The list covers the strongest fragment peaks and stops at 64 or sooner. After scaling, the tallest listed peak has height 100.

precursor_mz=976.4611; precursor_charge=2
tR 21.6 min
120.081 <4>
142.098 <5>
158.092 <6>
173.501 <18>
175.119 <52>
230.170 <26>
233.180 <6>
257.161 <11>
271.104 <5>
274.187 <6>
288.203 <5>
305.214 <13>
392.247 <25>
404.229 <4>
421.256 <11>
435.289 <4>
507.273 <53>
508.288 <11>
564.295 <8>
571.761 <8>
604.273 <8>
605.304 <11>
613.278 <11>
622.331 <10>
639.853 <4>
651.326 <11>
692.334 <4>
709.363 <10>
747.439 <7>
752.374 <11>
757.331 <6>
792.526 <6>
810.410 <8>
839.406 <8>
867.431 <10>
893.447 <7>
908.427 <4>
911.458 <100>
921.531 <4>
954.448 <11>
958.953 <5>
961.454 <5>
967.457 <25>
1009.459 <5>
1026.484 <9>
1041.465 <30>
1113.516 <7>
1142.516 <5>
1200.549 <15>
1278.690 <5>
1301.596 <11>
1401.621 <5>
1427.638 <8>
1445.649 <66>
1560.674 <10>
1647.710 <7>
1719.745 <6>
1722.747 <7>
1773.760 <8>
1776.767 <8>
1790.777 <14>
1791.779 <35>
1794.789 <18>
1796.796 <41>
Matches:
  [TMTpro]-SDGSTSSDTTSNSFVR (almost certain, 99%)
Calculated monoisotopic mass: 1950.9091 Da
Error: -0.8 ppm
Explained intensity: 65%
Bond coverage: 15 of 15
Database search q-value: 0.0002
Ion assignments:
y1 +R	175.119
y2 +V	274.187
y3 +F	421.256
y4 +S	508.288
y5 +N	622.331
y6 +S	709.363
y7 +T	810.410
y8 +T	911.458
y9 +D	1026.484
y10 +S	1113.516
y11 +S	1200.549
y12 +T	1301.596
y14 +GS	1445.649
y15 +D	1560.674
b1 +[TMTpro]-S	392.247
b2 +D	507.273
b3 +G	564.295
b4 +S	651.326
b5 +T	752.374
b6 +S	839.406
b8 +SD	1041.465
b9 +T	1142.516
y1-NH3	158.092
y2-NH3	257.161
y3-NH3	404.229
y5-NH3	605.304
y6-NH3	692.334
y8-H2O	893.447
y9-NH3	1009.459
b7-H2O	908.427
prec-H2O++	967.457
F immonium	120.081
intact tag	305.214

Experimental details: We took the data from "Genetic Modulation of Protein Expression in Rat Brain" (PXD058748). Taxon: Rattus norvegicus. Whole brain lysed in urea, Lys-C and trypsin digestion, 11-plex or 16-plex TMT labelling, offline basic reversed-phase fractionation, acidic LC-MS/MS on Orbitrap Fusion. Peptides were generated by digestion with trypsin. MS2 spectra: HCD, acquired on Orbitrap Fusion.